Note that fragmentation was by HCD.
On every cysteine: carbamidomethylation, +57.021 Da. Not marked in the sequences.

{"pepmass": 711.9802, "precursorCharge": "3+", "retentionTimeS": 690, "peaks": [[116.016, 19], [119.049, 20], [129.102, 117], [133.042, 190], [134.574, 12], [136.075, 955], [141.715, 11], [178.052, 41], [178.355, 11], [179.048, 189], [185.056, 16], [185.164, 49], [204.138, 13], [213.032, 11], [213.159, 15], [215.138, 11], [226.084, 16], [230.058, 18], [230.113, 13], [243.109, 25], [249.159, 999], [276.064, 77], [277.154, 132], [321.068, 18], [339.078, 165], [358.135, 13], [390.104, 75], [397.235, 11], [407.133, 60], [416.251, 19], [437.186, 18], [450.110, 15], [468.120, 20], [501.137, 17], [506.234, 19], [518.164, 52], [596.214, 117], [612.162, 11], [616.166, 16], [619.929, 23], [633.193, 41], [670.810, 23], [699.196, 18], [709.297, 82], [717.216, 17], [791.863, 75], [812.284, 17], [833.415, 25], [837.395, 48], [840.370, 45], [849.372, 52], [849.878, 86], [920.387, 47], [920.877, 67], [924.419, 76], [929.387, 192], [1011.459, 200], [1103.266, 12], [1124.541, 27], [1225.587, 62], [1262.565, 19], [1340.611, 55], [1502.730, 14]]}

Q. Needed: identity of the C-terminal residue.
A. Cysteine [C].

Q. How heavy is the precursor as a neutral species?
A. In daltons, 2132.919, from (m/z − 1.00728) × 3.

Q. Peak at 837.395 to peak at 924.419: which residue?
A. They sit 87.024 apart, and that matches serine (S) (residue mass 87.032).

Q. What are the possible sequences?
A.
  YICENQDSISSKLKECC (confidence 99%)

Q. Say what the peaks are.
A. {"C(cam) immonium": 133.04, "Y immonium": 136.08, "y(1)": 179.05, "internal NQ": 243.11, "a(2)": 249.16, "b(2)": 277.15, "y(2)-H2O": 321.07, "y(2)": 339.08, "internal NQD": 358.14, "internal ISSK": 416.25, "b(3)": 437.19, "y(3)-H2O": 450.11, "y(3)": 468.12, "y(8)++": 506.23, "y(4)": 596.21, "y(15)+++": 619.93, "y(5)": 709.30, "y(6)": 837.40, "y(14)-H2O++": 840.37, "y(14)++": 849.37, "y(14)++ isotope": 849.88, "y(15)-H2O++": 920.39, "y(15)-NH3++": 920.88, "y(7)": 924.42, "y(15)++": 929.39, "y(8)": 1011.46, "y(9)": 1124.54}